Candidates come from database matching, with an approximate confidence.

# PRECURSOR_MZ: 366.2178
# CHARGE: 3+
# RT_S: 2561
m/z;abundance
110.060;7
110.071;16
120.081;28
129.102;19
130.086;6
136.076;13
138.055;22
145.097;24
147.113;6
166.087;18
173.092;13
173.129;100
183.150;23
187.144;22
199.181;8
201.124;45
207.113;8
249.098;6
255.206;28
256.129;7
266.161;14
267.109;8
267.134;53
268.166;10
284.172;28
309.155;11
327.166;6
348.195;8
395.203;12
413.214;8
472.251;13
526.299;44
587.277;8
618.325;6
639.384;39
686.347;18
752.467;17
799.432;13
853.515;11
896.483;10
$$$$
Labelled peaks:
147.11	y1 +K
284.17	y2 +H
413.21	y3 +E
207.11	y3++
526.30	y4 +I
639.38	y5 +I
752.47	y6 +L
853.52	y7 +T
173.09	b2 +AT
129.10	y1-H2O
130.09	y1-NH3
266.16	y2-H2O
395.20	y3-H2O
327.17	b4-H2O
145.10	a2
110.07	immonium H
Matches:
1. ATATLIIEHK, 0.99
Precursor error: +2.5 ppm
Backbone bonds with an ion: 8 of 9
Precursor neutral mass: 1095.632 Da
Order not fixed by the main ion series: A1-T2
Probably mixed in: SLPLVDTHSK [z=3] - b2 201.12, y4 472.25, y5 587.28, y6 686.35, y7 799.43, y8 896.48

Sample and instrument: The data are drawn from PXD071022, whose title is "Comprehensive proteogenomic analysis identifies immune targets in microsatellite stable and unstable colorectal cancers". Source species: Homo sapiens. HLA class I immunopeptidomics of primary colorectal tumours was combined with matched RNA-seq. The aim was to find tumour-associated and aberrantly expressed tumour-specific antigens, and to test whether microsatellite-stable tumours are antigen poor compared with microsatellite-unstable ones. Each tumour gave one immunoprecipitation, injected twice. Sample details: material: primary tumor tissue (colon); clinical group: colorectal adenocarcinoma; extract: HLA class I peptides (W6/32 immunoprecipitation). Undigested sample; no protease applied. Instrument | Orbitrap Ascend.